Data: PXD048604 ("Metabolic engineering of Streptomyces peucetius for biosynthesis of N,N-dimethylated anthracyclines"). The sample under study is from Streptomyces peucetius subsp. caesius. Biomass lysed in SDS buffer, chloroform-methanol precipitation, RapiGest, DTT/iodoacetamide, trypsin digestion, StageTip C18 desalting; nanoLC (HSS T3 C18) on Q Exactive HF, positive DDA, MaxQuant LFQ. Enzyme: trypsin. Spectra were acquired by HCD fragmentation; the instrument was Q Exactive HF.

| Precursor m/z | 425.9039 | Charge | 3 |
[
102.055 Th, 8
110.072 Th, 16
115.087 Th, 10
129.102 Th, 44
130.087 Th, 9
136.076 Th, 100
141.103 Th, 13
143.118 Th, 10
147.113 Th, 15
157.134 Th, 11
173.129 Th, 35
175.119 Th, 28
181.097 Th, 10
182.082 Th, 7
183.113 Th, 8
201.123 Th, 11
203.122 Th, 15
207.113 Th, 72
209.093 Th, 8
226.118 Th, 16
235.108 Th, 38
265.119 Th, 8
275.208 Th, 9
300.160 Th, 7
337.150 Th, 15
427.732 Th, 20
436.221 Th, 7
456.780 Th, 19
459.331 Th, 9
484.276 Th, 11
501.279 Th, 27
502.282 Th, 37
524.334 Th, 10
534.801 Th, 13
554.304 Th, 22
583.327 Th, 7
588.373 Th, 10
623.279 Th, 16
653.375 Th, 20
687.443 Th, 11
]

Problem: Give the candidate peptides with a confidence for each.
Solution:
  AYEPQVEALKK [0.99]

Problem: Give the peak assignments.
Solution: 147.113 = y1 | 275.208 = y2 | 459.331 = y4 | 588.373 = y5 | 687.443 = y6 | 456.780 = y8++ | 235.108 = b2 | 129.102 = y1-H2O | 130.087 = y1-NH3 | 207.113 = a2 | 102.055 = immonium E | 136.076 = immonium Y

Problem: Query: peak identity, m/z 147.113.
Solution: m/z 147.113 = y1; the last residue (K), charge 1+.

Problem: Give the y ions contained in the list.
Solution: y1, y2, y4, y5, y6 and y8.